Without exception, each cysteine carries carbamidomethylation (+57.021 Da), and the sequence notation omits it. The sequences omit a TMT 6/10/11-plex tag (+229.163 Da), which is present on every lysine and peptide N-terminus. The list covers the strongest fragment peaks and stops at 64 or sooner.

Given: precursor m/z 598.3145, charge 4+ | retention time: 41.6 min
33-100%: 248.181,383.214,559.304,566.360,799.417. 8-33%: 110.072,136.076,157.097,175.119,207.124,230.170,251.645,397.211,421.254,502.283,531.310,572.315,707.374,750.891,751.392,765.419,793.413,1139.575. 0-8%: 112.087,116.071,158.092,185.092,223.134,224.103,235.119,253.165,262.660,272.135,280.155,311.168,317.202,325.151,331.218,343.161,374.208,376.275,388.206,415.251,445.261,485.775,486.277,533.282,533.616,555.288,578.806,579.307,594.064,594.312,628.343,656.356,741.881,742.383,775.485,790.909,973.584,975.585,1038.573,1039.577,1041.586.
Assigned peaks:
y1+ +R 175.12
y5+ 572.32
y7++ +IR 421.25
y8++ +E 485.78
y10++ +GE 578.81
y11++ +V 628.34
y13++ +GT 707.37
y14++ +S 750.89
y15++ +P 799.42
y15+++ 533.28
b1+ +S 317.20
b2+ +Q 445.26
b3+ +G 502.28
b4+ +G 559.30
b5+ +P 656.36
b6+ +H 793.41
b6++ 397.21
y1-NH3+ 158.09
y2-NH3+ 272.14
y5-NH3+ 555.29
y10-NH3+ 1139.58
y14-H2O++ 741.88
y14-NH3++ 742.38
y15-NH3++ 790.91
b6-H2O++ 388.21
a4+ 531.31
a6+ 765.42
parent-NH3++++ 594.06
int(VG) 157.10
int(PS) 185.09
int(PH-CO) 207.12
int(PH) 235.12
int(PSGT) 343.16
H immonium 110.07
R-NH3 immonium 112.09
cleaved tag 230.17
y8++ isotope 486.28
y15+++ isotope 533.62
y10++ isotope 579.31
parent-NH3++++ isotope 594.31
y14++ isotope 751.39
Assignment: SQGGPHPSGTVGEEIRPSVNR (99%)
Calculated monoisotopic mass: 2389.2301 Da
Intensity explained: 62%
Bond coverage: 14 of 20
Protein match: GRB2-related adaptor protein 2 (Grap2, O89100)
Precursor neutral mass: 2389.229 Da
Order not shown by the fragments: G9-T10, G12-E13, I15-R16, P17-N20

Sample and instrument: Organism of origin: Mus musculus. Sample conditions: material: CD4+ T cell blasts; extract: streptavidin affinity purification; mixed: p110δ-AviTag vs control pull-down, unstimulated vs TCR-stimulated. Protein cleavage by trypsin. Fragmentation: HCD; instrument: Q Exactive Plus.